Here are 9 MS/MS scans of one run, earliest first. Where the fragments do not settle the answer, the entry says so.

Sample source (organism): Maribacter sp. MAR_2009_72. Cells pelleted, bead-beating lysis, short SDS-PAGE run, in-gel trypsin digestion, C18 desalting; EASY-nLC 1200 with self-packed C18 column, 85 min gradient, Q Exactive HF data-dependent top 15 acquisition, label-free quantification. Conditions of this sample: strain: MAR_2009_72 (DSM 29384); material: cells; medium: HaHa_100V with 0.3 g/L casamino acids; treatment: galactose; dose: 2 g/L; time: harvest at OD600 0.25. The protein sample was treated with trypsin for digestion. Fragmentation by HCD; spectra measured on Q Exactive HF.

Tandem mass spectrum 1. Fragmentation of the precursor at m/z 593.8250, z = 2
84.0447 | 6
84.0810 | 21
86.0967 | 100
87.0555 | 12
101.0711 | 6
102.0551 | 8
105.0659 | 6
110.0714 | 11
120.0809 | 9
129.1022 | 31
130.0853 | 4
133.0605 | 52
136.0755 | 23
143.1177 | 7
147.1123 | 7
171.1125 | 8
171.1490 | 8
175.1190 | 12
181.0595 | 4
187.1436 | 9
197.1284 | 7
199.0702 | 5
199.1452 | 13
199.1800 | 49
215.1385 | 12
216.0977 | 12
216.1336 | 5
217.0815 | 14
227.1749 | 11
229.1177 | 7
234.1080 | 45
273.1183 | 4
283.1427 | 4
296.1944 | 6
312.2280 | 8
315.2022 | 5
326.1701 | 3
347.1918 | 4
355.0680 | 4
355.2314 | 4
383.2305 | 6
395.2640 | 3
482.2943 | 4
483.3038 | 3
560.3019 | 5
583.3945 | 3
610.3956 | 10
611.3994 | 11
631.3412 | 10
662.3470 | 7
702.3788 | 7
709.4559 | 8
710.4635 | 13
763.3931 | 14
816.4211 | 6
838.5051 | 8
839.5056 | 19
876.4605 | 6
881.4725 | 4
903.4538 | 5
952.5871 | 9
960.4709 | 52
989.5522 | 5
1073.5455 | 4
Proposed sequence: IIGSNAAEE(+14.02)LR, 45%; alternatively IIGSNAAE(+14.02)ELR, 45%
Fragment ions (top candidate):
175.1190  y(1)
560.3019  y(4)
631.3412  y(5)
702.3788  y(6)
816.4211  y(7)
903.4538  y(8)
960.4709  y(9)
227.1749  b(2)
199.1800  a(2)
273.1183  internal SNA
84.0447  Imm-E-18
86.0967  Imm-L/I
87.0555  Imm-N
102.0551  Imm-E

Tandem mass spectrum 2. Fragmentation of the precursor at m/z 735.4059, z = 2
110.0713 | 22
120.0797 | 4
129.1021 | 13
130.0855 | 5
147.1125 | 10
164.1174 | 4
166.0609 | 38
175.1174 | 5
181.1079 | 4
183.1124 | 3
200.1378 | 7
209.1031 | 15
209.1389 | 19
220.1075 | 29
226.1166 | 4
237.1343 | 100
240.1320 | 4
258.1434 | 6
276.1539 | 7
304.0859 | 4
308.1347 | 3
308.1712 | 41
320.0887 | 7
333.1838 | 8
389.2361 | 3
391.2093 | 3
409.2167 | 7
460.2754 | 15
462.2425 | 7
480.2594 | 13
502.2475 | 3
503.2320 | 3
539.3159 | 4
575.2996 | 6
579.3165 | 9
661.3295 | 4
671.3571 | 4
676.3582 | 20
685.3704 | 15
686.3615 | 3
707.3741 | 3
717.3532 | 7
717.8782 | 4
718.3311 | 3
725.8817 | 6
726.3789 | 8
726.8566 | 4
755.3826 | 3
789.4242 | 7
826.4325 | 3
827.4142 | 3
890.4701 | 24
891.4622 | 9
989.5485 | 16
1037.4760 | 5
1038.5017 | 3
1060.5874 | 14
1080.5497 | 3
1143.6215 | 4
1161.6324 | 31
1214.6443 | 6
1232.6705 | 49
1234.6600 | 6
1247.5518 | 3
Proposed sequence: VHATAVTLTDALEK isolated at M+1, 99%
Theoretical neutral mass: 1467.7933 Da
Bond coverage: 13 of 13
Order taken from the database: none
Fragment ions:
147.1125  y(1)
276.1539  y(2)
389.2361  y(3)
460.2754  y(4)
575.2996  y(5)
676.3582  y(6)
789.4242  y(7)
890.4701  y(8)
989.5485  y(9)
1060.5874  y(10)
1161.6324  y(11)
1232.6705  y(12)
685.3704  y(13)^2+
237.1343  b(2)
308.1712  b(3)
409.2167  b(4)
480.2594  b(5)
579.3165  b(6)
1080.5497  b(11)
129.1021  y(1)-18
130.0855  y(1)-17
258.1434  y(2)-18
1143.6215  y(11)-18
1214.6443  y(12)-18
391.2093  b(4)-18
462.2425  b(5)-18
209.1389  a(2)
726.3789  parent-17^2+
181.1079  internal HA-28
209.1031  internal HA
110.0713  Imm-H

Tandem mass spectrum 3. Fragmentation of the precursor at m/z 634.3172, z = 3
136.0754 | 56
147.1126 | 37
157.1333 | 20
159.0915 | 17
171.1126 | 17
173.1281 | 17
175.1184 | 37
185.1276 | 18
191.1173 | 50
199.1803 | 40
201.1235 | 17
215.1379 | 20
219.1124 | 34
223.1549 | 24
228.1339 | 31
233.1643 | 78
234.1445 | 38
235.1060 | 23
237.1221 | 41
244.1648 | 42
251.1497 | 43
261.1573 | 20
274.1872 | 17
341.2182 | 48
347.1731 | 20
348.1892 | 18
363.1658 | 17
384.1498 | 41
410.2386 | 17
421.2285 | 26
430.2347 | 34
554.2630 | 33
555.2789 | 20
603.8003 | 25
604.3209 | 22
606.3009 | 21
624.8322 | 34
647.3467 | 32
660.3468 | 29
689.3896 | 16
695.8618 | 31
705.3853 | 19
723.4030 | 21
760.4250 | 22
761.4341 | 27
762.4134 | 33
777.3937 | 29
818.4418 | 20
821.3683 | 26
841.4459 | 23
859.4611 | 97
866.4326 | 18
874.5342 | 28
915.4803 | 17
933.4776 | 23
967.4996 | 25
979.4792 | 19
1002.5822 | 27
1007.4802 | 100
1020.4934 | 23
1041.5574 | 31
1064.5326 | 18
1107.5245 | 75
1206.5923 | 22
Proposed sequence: FAQYALVSSDEAIRDSK isolated at M+1, 95%
Theoretical neutral mass: 1898.9374 Da
Bond coverage: 11 of 16
Protein match: 3-oxoacyl-[acyl-carrier-protein] synthase 2 (SAMN05192540_0984, A0A1H4KMM5)
Position in protein: 74-90
Order taken from the database: F1-A2, S9-D10, A12-D15
Fragment ions:
147.1126  y(1)
234.1445  y(2)
689.3896  y(6)
818.4418  y(7)
1020.4934  y(9)
1107.5245  y(10)
554.2630  y(10)^2+
1206.5923  y(11)
603.8003  y(11)^2+
660.3468  y(12)^2+
695.8618  y(13)^2+
777.3937  y(14)^2+
219.1124  b(2)
347.1731  b(3)
191.1173  a(2)
348.1892  internal YAL
363.1658  internal AQY
136.0754  Imm-Y

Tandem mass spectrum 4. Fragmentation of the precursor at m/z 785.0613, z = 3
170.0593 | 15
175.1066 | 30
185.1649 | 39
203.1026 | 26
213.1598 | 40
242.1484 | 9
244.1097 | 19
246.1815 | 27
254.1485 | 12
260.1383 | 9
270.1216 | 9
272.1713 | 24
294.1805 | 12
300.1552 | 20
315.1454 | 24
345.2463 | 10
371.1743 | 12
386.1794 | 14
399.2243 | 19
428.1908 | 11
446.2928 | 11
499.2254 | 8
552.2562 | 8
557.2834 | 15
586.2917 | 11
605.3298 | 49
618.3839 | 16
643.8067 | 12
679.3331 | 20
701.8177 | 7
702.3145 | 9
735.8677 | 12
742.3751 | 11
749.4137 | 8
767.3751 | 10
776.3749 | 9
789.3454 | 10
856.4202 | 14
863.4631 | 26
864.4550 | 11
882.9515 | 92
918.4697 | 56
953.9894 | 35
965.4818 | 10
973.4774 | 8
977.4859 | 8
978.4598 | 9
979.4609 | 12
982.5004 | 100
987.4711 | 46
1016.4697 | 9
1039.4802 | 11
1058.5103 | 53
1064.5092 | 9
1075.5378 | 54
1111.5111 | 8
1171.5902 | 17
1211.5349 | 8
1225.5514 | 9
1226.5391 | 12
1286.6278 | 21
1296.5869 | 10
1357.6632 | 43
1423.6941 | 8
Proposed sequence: TTWGAAPYRDQEINMTATVVK isolated at M+1, 99%
Theoretical neutral mass: 2351.1580 Da
Bond coverage: 10 of 20
Order taken from the database: P7-I13, N14-M15, T16-A17, V20-K21
Fragment ions:
246.1815  y(2)
345.2463  y(3)
446.2928  y(4)
618.3839  y(6)
863.4631  y(8)
882.9515  y(15)^2+
918.4697  y(16)^2+
953.9894  y(17)^2+
982.5004  y(18)^2+
1075.5378  y(19)^2+
203.1026  b(2)
371.1743  b(3)-18
428.1908  b(4)-18
499.2254  b(5)-18
987.4711  b(9)-17
175.1066  a(2)
244.1097  internal WG
315.1454  internal WGA
386.1794  internal WGAA

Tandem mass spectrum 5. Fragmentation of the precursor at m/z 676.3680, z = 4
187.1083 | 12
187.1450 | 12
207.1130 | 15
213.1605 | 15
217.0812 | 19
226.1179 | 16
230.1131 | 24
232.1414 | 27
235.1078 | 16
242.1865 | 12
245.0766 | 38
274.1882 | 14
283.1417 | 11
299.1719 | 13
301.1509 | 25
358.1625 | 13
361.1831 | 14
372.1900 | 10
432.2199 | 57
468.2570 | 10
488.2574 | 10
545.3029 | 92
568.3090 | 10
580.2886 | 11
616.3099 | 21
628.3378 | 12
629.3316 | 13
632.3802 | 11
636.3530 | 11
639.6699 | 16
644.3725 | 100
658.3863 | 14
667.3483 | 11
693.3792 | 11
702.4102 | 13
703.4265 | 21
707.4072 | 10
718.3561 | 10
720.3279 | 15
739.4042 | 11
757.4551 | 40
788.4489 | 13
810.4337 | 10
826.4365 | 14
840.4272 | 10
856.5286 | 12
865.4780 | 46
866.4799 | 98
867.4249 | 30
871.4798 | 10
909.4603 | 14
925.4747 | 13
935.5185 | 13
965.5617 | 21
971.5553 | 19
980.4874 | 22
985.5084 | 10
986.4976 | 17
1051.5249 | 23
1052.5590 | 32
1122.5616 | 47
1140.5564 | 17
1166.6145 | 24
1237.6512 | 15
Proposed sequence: DEIKPQVDKYTIN(+0.98)GKDVIVLAEGR isolated at M+1, 90%
Theoretical neutral mass: 2700.4334 Da
Bond coverage: 14 of 23
Order taken from the database: D1-E2, P5-V7, K9-I12, N13-K15, G23-R24
Fragment ions:
232.1414  y(2)
361.1831  y(3)
432.2199  y(4)
545.3029  y(5)
644.3725  y(6)
757.4551  y(7)
856.5286  y(8)
971.5553  y(9)
636.3530  y(12)^2+
739.4042  y(20)^3+
245.0766  b(2)
358.1625  b(3)
810.4337  b(7)
925.4747  b(8)
217.0812  a(2)
301.1509  internal N(+0.98)GK
568.3090  internal PQVDK

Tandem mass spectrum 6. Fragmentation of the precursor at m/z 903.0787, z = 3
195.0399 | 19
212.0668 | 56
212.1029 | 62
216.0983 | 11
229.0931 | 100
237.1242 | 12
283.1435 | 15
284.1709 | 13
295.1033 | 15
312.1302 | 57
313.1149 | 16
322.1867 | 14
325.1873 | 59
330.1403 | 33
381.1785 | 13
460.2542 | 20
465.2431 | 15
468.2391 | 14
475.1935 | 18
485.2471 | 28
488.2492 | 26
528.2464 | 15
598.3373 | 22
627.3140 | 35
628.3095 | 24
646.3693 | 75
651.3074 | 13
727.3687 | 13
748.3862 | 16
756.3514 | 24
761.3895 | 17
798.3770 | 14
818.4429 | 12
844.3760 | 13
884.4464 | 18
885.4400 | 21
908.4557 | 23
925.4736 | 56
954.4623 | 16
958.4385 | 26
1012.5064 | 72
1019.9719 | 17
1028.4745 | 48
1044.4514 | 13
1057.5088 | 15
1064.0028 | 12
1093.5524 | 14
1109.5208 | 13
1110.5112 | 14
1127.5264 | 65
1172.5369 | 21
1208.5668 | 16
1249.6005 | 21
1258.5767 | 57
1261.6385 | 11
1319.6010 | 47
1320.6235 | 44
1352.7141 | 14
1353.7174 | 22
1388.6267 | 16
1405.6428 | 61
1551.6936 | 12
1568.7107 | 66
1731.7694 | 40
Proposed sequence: NNTYSAPNLYYFMDSPTELSNHK isolated at M+1, 99%
Theoretical neutral mass: 2705.2068 Da
Bond coverage: 15 of 22
Order taken from the database: Y4-S5, P7-L9, P16-T17, S20-N21, H22-K23
Fragment ions:
284.1709  y(2)
485.2471  y(4)
598.3373  y(5)
727.3687  y(6)
925.4736  y(8)
1012.5064  y(9)
1127.5264  y(10)
1258.5767  y(11)
1405.6428  y(12)
1568.7107  y(13)
1731.7694  y(14)
1028.4745  y(17)^2+
1064.0028  y(18)^2+
229.0931  b(2)
330.1403  b(3)
908.4557  y(8)-17
1109.5208  y(10)-18
1110.5112  y(10)-17
1388.6267  y(12)-17
1551.6936  y(13)-17
1019.9719  y(17)-17^2+
212.0668  b(2)-17
312.1302  b(3)-18
313.1149  b(3)-17
475.1935  b(4)-18
958.4385  b(9)-17
212.1029  internal PN
216.0983  internal NT
325.1873  internal PNL
488.2492  internal PNLY
798.3770  internal PNLYYF

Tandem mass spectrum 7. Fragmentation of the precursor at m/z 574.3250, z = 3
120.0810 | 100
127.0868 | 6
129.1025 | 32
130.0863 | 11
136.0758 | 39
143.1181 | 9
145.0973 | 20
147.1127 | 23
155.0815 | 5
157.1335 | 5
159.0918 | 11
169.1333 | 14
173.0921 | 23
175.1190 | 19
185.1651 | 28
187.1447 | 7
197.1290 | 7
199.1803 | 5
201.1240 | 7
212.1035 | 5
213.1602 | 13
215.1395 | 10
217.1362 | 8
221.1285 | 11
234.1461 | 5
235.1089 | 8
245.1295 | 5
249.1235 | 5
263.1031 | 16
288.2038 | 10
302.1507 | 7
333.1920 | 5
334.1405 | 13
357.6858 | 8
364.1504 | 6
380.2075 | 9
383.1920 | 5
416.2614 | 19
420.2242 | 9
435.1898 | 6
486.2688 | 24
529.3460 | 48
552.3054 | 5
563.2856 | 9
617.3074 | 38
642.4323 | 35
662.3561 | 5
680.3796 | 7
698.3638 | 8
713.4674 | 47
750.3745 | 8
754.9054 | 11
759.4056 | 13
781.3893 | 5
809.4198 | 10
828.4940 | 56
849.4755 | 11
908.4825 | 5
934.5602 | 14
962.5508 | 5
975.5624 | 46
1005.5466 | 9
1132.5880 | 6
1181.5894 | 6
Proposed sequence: VIITITEGIPVADMVK and a sodium ion in place of a proton (+21.982 Da), position not fixed by the fragments, 90%
Protein match: Succinate--CoA ligase [ADP-forming] subunit alpha (sucD, A0A1H4RTW8)
Position in protein: 92-107
Fragment ions:
147.1127  y(1)
563.2856  y(5)
662.3561  y(6)
759.4056  y(7)
380.2075  y(7)^2+
1181.5894  y(11)
698.3638  y(13)^2+
754.9054  y(14)^2+
213.1602  b(2)
849.4755  b(8)
962.5508  b(9)
129.1025  y(1)-18
130.0863  y(1)-17
185.1651  a(2)
934.5602  a(9)

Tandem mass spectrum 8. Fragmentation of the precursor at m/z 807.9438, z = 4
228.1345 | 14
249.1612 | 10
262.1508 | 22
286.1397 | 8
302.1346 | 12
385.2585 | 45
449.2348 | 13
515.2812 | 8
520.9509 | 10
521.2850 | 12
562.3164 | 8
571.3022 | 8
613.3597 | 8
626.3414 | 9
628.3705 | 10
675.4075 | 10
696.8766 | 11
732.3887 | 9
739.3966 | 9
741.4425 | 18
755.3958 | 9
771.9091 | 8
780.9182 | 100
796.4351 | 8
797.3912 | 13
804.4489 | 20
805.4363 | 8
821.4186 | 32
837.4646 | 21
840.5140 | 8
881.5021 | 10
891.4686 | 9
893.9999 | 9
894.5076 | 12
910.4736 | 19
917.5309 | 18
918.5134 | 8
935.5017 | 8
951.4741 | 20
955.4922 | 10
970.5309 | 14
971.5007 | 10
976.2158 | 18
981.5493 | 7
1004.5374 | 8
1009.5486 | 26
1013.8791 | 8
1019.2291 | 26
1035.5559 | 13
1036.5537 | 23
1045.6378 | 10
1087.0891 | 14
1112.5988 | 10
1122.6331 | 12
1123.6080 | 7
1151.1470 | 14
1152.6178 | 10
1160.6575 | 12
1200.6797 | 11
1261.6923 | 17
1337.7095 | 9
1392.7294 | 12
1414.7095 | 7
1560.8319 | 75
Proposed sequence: TAEGEVQIVKGETVLLPAMTDKIELLSSGAK isolated at M+1, 99%
Theoretical neutral mass: 3226.7370 Da
Bond coverage: 19 of 30
Order taken from the database: T1-A2, G4-I8, E12-V14, S27-K31
Fragment ions:
449.2348  y(5)
562.3164  y(6)
675.4075  y(7)
804.4489  y(8)
917.5309  y(9)
1045.6378  y(10)
1160.6575  y(11)
1261.6923  y(12)
1392.7294  y(13)
696.8766  y(13)^2+
732.3887  y(14)^2+
1560.8319  y(15)
780.9182  y(15)^2+
520.9509  y(15)^3+
837.4646  y(16)^2+
893.9999  y(17)^2+
1087.0891  y(21)^2+
1151.1470  y(22)^2+
1200.6797  y(23)^2+
976.2158  y(28)^3+
1019.2291  y(29)^3+
302.1346  b(3)
1112.5988  b(11)
918.5134  b(18)^2+
771.9091  y(15)-18^2+
228.1345  internal VQ
286.1397  internal GEV
521.2850  y(15)^3+ M+1
894.5076  y(17)^2+ M+1

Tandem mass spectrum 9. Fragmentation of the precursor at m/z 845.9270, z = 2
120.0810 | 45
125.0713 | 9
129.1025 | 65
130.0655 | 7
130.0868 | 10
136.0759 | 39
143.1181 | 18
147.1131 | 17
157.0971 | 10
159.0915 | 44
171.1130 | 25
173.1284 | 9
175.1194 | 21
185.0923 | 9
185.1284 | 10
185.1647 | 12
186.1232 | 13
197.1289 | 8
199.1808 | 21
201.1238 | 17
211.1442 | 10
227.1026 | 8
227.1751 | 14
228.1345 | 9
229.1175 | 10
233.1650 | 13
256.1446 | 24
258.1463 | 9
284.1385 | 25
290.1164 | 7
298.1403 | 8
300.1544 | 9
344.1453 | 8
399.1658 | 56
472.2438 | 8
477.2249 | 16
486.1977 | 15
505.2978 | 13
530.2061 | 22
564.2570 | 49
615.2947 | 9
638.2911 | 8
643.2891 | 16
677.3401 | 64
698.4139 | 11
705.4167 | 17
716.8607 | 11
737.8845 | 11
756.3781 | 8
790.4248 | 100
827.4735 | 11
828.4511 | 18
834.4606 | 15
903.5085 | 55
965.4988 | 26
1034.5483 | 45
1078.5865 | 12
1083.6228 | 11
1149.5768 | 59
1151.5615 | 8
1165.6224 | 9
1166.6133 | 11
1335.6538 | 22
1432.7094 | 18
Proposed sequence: GLSPWDMIILSNMGR isolated at M+1, 99%
Theoretical neutral mass: 1688.8378 Da
Bond coverage: 11 of 14
Order taken from the database: G1-L2, N12-G14
Fragment ions:
175.1194  y(1)
477.2249  y(4)
564.2570  y(5)
677.3401  y(6)
790.4248  y(7)
903.5085  y(8)
1034.5483  y(9)
1149.5768  y(10)
1335.6538  y(11)
1432.7094  y(12)
716.8607  y(12)^2+
171.1130  b(2)
258.1463  b(3)
638.2911  b(6)-18
143.1181  a(2)
157.0971  internal SP-28
173.1284  internal LS-28
185.0923  internal SP
199.1808  internal II-28
201.1238  internal LS
227.1751  internal II
256.1446  internal PW-28
284.1385  internal PW
399.1658  internal PWD
486.1977  internal SPWD
530.2061  internal PWDM
643.2891  internal PWDMI
756.3781  internal PWDMII
159.0915  Imm-W